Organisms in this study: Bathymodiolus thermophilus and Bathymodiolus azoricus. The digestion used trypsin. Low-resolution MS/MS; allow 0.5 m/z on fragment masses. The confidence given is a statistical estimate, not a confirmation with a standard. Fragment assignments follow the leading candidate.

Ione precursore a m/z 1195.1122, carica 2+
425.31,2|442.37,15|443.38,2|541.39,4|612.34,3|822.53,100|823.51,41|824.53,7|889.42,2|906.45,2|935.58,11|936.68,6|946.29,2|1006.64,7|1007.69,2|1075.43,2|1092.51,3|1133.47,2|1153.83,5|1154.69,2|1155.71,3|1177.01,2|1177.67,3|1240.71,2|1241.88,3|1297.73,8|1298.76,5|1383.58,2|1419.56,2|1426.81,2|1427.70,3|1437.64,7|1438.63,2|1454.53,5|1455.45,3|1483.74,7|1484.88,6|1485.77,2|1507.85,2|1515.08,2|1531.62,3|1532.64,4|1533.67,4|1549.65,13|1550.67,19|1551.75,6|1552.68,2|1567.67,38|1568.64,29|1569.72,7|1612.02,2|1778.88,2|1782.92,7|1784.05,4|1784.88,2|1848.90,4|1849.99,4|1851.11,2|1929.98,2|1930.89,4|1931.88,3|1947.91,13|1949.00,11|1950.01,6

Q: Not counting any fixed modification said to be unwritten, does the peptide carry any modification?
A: No reportable modification.

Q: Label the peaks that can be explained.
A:
y4 442.37
y5 +V 541.39
y6 +A 612.34
y8 +PL 822.53
y9 +I 935.58
y10 +A 1006.64
y11 +F 1153.83
y12 +S 1240.71
y13 +G 1297.73
y14 +E 1426.81
y15 +G 1483.74
y18 +GNQ 1782.92
b9 906.45
b11 +GE 1092.51
b14 +GSF 1383.58
b15 +A 1454.53
b16 +I 1567.67
b19 +PLA 1848.90
b20 +V 1947.91
y4-NH3 425.31
b9-NH3 889.42
b10-NH3 946.29
b11-NH3 1075.43
b15-NH3 1437.64
b16-H2O 1549.65
b16-NH3 1550.67
b20-H2O 1929.98
b20-NH3 1930.89
y4 iso1 443.38
y8 iso1 823.51
y9 iso1 936.68
y10 iso1 1007.69
y11 iso1 1154.69
y13 iso1 1298.76
b15-NH3 iso1 1438.63
b15 iso1 1455.45
y15 iso1 1484.88
b16-NH3 iso1 1551.75
b16 iso1 1568.64
y18 iso1 1784.05
b19 iso1 1849.99
b20-NH3 iso1 1931.88
b20 iso1 1949.00

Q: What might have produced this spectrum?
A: TGGYEVGNQGEGSFAIPLAVPVAR
Estimated confidence: confident
Could also be: none found

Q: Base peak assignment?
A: The signal at m/z 822.53 is annotated y8: the last 8 residues (PLAVPVAR), charge 1+.

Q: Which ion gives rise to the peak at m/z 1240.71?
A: The peak at m/z 1240.71 comes from y12, that is, the last 12 residues (SFAIPLAVPVAR), charge 1+.

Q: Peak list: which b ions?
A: b9, b11, b14, b15, b16, b19 and b20.

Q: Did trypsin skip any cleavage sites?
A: Missed cleavages: none.